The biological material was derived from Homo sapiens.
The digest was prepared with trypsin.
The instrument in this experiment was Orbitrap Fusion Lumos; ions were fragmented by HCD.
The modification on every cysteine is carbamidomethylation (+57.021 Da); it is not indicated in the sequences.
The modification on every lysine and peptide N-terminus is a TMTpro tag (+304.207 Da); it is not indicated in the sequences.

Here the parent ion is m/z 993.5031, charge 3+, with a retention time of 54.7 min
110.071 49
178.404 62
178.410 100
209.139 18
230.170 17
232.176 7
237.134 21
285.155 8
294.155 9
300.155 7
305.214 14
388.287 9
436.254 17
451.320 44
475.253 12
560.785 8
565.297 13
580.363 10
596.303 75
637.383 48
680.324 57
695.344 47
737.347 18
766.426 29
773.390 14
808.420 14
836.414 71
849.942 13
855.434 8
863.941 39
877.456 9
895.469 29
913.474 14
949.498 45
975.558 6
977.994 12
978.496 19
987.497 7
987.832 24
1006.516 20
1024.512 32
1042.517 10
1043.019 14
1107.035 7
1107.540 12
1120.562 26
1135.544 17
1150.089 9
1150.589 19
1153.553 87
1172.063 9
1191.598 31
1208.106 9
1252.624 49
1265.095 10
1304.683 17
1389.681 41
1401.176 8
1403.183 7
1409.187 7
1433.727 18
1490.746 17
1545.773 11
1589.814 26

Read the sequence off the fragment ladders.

Precursor: m/z 993.5031; charge: 3+; neutral mass: 2977.487 Da.

y ions: C-terminus first, starting mass water plus a proton (19.018):
y1 451.320: +432.302 = K(+304.21)
y2 580.363: +129.043 = E
y3 637.383: +57.020 = G
y4 766.426: +129.043 = E
y5 895.469: +129.043 = E
y6 1024.512: +129.043 = E
y7 1153.553: +129.041 = E
y8 1252.624: +99.071 = V
y9 1389.681: +137.057 = H
y? 1545.773: +156.092 = possibly R, or G + V (order not shown)
Last y ion to MH+: 1432.72 = a gap (residues unknown)

b-ion ladder, read starting at the N-terminus, from a single proton (1.007):
b1 436.254: +435.247 = M with the terminal +304.21
b2 565.297: +129.043 = E
b3 680.324: +115.027 = perhaps D
b4 737.347: +57.023 = G
b5 836.414: +99.067 = V
b6 949.498: +113.084 = L/I
b7 1006.516: +57.018 = G
b8 1120.562: +114.046 = N
b9 1191.598: +71.036 = A
b10 1304.683: +113.085 = L/I
b11 1433.727: +129.044 = E
b12 1490.746: +57.019 = G
b13 1589.814: +99.068 = V

Combined: ME[115.027]GVLGNALEGVHVEEEEGEK. These steps give only the mass of each gap. L is written for L/I.

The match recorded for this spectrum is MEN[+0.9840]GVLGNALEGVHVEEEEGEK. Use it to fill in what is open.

115.027: N[+0.9840], 115.027 by calculation
Calculated mass 2977.484 Da; observed 2977.487 Da.

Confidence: secure
Matched peaks:
ion	m/z
y7	1153.553
b5	836.414
b3	680.324
y8	1252.624
H immonium	110.071
y3	637.383
y9^2	695.344
b6	949.498
y1	451.320
y9	1389.681
b14^2	863.941
y6	1024.512
b9	1191.598
y5	895.469
y4	766.426
b13	1589.814
b8	1120.562
p-NH3^3	987.832
internal VH	237.134
b7	1006.516
b16^2 isotope	978.496
y19^2 isotope	1150.589
internal VH-CO	209.139
b11	1433.727
b4	737.347
b1	436.254
b10	1304.683
y7-H2O	1135.544
b12	1490.746
y11^2	773.390
b15^2	913.474
b17^2 isotope	1043.019
tag ion	305.214
a5	808.420
b2	565.297
b18^2 isotope	1107.540
b16^2	977.994
y11	1545.773
y2	580.363
b17^2	1042.517
internal GVH	294.155
y5-H2O	877.456
y19^2	1150.089
b14-NH3^2	855.434
internal LGN	285.155
internal LEG	300.155
b18^2	1107.035
p-H2O^3	987.497